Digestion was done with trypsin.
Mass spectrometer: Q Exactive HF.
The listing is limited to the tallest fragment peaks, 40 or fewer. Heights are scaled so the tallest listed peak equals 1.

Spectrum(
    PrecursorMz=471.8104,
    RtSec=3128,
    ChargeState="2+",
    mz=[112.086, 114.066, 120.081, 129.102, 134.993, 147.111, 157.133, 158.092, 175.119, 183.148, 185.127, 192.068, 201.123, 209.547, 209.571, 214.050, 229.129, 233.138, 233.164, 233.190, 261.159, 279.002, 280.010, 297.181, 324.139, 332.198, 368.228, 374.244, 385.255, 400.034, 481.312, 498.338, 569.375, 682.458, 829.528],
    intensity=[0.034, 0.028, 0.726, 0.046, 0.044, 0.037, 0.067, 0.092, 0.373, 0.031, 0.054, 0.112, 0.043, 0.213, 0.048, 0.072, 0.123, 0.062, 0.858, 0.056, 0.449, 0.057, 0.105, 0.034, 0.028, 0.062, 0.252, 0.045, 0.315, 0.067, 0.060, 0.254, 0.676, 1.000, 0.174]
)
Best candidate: LFLALPLR - 99%
Modifications: none
Mass error: +0.0 ppm
Share of listed intensity explained: 82%
Precursor neutral mass: 941.606 Da
Matched peaks: {"112.086": "Imm-R-NH3", "120.081": "Imm-F", "157.133": "internal LA-CO", "158.092": "y1-NH3", "175.119": "y1", "185.127": "internal LA", "233.164": "a2", "261.159": "b2", "332.198": "internal FLA", "368.228": "y3-NH3", "374.244": "b3", "385.255": "y3", "481.312": "y4-NH3", "498.338": "y4", "569.375": "y5", "682.458": "y6", "829.528": "y7"}